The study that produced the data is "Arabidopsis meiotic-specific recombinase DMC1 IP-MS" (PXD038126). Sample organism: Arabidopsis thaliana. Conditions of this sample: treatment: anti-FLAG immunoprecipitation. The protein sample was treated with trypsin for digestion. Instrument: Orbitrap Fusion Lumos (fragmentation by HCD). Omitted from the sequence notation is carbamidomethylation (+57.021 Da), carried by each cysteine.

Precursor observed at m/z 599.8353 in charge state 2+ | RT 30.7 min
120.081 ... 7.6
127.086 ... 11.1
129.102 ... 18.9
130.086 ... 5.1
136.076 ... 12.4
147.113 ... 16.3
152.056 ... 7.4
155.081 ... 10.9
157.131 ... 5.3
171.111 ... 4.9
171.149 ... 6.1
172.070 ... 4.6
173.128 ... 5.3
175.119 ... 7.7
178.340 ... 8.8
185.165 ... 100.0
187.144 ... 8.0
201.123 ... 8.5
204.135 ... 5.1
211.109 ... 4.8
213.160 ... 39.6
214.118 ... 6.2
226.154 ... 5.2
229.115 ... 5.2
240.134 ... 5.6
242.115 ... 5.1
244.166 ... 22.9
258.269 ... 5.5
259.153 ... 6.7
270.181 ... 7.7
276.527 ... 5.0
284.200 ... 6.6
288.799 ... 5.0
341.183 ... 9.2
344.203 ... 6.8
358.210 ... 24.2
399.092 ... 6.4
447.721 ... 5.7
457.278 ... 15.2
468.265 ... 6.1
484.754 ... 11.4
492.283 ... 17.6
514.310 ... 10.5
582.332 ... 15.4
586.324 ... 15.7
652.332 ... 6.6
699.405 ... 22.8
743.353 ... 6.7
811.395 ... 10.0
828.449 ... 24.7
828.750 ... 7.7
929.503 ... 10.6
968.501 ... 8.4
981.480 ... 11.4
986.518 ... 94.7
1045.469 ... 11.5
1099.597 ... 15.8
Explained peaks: 129.102 -> y1-H2O, 130.086 -> y1-NH3, 147.113 -> y1, 171.111 -> internal LG, 185.165 -> a2, 213.160 -> b2, 214.118 -> internal VN, 226.154 -> y2-H2O, 244.166 -> y2, 270.181 -> b3, 341.183 -> y3-NH3, 358.210 -> y3, 457.278 -> y4, 484.754 -> y9-H2O²⁺, 586.324 -> y5, 699.405 -> y6, 828.449 -> y7, 929.503 -> y8, 968.501 -> y9-H2O, 986.518 -> y9, 1099.597 -> y10
Assignment: VLGTEIEVNPK
P(correct): 0.99
Modified residues: none
Elemental formula: C53H91N13O18
Precursor error: -3.7 ppm
Explained intensity: 63%
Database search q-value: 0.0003
Neutral mass: 1197.656 Da
Residues whose order the peaks leave open: none